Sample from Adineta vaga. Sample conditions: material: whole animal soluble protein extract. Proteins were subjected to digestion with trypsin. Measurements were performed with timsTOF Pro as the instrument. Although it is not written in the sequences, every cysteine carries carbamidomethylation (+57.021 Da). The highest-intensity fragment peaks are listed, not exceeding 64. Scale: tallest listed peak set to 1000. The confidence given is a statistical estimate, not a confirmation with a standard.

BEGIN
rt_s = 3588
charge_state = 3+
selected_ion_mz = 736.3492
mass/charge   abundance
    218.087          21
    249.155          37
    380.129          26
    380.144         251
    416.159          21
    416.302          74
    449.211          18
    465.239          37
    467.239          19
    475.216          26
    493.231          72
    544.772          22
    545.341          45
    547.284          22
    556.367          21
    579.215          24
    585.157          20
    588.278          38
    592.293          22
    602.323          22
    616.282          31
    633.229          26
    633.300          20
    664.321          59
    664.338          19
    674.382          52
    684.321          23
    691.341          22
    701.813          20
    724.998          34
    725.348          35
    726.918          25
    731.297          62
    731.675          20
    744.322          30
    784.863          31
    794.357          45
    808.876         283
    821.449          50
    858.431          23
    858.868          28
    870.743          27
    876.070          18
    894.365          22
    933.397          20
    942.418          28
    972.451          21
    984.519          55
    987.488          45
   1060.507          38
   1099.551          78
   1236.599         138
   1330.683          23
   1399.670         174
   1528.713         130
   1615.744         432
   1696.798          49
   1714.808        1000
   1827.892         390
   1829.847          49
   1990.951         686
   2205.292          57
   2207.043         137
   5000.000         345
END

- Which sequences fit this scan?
  * SEYIVSEYHDYFEEIRK: 99%

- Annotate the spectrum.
  y13 1714.808; y15 1990.951; y12 1615.744; y14 1827.892; b3 380.144; y10 1399.670; y9 1236.599; parent 2207.043; y11 1528.713; y8 1099.551; y3 416.302; b4 493.231; y15^3 664.321; y7 984.519; y5 674.382; y6 821.449; y13-H2O 1696.798; y4 545.341; y16^2 1060.507; b4-H2O 475.216; y10-H2O^2 691.341; b5 592.293; YHD internal 416.159